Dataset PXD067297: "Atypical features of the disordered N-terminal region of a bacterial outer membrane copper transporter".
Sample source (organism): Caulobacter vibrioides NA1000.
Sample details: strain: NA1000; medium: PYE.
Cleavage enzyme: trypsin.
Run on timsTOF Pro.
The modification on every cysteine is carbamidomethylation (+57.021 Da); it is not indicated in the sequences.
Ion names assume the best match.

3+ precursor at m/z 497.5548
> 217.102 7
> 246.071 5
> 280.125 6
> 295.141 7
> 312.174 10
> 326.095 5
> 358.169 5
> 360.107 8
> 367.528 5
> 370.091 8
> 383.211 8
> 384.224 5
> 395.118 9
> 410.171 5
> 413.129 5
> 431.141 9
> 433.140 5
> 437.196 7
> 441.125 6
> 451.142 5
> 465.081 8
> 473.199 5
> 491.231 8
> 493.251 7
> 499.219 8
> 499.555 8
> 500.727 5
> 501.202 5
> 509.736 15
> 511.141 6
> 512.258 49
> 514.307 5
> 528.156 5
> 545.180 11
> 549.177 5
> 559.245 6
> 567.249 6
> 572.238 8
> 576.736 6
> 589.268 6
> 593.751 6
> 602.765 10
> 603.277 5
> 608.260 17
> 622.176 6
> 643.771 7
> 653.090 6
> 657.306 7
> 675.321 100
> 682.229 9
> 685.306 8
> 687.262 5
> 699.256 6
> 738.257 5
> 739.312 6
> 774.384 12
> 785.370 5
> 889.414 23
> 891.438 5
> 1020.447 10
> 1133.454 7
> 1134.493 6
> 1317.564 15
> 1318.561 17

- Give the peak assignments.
  y2 +HR 312.17
y3 +A 383.21
y4 +E 512.26
y5 +Y 675.32
y6 +V 774.38
y7 +D 889.41
y8++ +E 509.74
y9++ +D 567.25
y10++ +A 602.77
y11 +N 1318.56
b4 358.17
b5 +D 473.20
y5-H2O 657.31
y8-H2O++ 500.73
y10-H2O++ 593.75
b7-H2O 699.26
int ADED 431.14

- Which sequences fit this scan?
  ATNADEDVYEAHR
Confidence in the match: 99%

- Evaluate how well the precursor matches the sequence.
  The computed m/z is 497.5551; the error is therefore -0.5 ppm.

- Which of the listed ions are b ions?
  b4 and b5.

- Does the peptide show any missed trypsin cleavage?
  Zero.